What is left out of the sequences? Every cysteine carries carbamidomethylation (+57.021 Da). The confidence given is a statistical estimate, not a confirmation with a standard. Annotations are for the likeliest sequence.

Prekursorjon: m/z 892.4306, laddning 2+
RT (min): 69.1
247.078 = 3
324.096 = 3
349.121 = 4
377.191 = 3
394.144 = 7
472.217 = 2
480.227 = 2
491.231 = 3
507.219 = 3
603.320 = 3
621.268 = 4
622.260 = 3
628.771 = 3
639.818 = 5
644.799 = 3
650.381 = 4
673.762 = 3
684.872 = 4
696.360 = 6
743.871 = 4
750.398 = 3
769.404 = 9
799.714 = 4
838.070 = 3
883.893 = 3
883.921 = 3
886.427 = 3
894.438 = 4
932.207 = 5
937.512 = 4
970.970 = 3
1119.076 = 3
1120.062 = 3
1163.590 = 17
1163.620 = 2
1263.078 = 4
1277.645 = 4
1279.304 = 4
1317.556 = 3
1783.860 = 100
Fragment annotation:
  650.38 y5
  937.51 y8
  1163.59 y10
  1277.65 y11
  769.40 y13^2+
  247.08 b2
  394.14 b3
  507.22 b4
  621.27 b5
  883.92 precursor-17^2+
  1783.86 precursor
Suggested sequence: MDFINPESAEKFVEK
Estimated confidence: 90%
Mods: none
Elemental formula: C80H122N18O26S
Monoisotopic mass: 1782.8498 Da
Bond coverage: 6 of 14
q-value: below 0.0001
Neutral mass: 1782.847 Da
Order not fixed by the main ion series: M1-D2, P6-E7, S8-E10, K11-K15

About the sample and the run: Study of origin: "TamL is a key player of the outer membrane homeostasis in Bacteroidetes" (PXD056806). Sample species: Flavobacterium johnsoniae. Digested with trypsin. The experiment used timsTOF Pro as its mass spectrometer.